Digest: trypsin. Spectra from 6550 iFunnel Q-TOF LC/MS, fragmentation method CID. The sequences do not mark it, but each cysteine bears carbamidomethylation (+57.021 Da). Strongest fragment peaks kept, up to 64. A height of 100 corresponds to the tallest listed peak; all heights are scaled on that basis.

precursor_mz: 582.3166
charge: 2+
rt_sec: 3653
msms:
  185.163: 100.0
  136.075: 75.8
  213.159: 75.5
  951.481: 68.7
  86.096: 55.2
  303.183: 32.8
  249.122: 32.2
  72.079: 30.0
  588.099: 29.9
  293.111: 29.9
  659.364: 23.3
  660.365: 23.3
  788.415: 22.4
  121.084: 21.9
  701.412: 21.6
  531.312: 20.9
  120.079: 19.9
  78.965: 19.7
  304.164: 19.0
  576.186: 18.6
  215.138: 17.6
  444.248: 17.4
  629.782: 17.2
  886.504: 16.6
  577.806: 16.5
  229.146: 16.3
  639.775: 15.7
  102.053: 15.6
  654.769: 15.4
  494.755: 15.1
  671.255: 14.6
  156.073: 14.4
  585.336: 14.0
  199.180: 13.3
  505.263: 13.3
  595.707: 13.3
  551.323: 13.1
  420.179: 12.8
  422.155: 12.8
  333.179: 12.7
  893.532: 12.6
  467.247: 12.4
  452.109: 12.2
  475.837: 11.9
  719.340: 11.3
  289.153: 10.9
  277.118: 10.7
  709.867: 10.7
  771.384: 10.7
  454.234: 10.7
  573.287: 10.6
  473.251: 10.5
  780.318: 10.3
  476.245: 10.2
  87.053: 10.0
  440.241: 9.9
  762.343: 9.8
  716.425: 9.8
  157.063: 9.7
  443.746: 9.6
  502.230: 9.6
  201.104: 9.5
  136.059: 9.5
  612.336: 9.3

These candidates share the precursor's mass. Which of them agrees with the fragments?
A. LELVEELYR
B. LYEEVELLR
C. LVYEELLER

C; LVYEELLER. Count the b and y ions that match: 0 for A, 1 for B and 7 for C.

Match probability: 95%
What each peak is:
  185.163 a2
  136.075 Imm-Y
  213.159 b2
  951.481 y7
  86.096 Imm-L/I
  72.079 Imm-V
  659.364 y5
  788.415 y6
  304.164 y2
  505.263 b4
  422.155 int. YEE
  771.384 y6-NH3
  476.245 y7++